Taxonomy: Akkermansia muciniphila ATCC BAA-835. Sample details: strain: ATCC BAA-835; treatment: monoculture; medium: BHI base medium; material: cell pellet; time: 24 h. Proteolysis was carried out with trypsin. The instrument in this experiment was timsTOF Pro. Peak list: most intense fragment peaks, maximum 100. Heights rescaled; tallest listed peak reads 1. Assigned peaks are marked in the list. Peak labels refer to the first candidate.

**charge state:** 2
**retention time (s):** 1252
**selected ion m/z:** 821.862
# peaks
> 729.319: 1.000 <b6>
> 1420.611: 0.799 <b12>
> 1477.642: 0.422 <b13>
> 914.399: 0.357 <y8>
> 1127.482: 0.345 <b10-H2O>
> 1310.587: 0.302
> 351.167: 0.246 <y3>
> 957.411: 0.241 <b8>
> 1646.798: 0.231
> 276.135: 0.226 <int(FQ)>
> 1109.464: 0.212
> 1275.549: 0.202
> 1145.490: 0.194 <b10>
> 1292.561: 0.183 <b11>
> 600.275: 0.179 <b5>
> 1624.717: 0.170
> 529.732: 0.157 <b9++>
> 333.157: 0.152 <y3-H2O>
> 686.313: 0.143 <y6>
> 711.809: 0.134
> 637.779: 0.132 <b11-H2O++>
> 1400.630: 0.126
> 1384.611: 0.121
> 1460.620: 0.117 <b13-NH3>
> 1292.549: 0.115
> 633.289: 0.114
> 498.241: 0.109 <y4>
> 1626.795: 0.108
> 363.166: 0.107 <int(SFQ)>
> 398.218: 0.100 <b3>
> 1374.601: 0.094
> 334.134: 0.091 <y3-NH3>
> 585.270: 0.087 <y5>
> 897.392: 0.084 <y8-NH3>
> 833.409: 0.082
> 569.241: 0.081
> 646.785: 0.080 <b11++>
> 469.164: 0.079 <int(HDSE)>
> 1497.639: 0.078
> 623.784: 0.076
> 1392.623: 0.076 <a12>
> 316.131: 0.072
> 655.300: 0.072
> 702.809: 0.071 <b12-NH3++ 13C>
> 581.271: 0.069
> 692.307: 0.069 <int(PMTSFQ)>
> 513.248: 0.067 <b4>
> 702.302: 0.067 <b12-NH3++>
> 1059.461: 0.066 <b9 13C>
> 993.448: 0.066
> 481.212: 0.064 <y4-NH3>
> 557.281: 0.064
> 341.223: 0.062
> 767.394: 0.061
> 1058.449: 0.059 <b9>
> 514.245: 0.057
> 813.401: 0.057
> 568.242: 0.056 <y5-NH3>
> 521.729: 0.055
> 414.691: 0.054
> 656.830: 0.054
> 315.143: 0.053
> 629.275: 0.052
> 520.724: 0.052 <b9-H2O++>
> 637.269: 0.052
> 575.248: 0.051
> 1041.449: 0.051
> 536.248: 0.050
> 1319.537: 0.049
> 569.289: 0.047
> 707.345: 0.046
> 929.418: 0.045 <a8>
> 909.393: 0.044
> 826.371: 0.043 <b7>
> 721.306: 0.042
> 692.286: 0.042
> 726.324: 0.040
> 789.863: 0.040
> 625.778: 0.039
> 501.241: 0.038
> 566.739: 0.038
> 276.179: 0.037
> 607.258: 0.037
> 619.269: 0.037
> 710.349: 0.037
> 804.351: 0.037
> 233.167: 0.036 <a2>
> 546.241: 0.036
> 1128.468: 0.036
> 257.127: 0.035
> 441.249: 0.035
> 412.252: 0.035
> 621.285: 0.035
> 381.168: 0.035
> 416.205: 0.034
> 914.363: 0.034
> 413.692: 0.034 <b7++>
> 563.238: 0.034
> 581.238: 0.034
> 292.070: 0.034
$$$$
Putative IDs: {"LFHDSEPMTSFQGF": "confident, 99%"}
Elemental formula: C75H103N17O23S
Theoretical neutral mass: 1641.7133 Da
Intensity explained: 60%
From protein: Uncharacterized protein (Amuc_2133, B2UPR4)
Species: Akkermansia muciniphila
Neutral mass: 1641.709 Da
Cleavage: one end was not made by the enzyme
Residues whose order the peaks leave open: L1-H3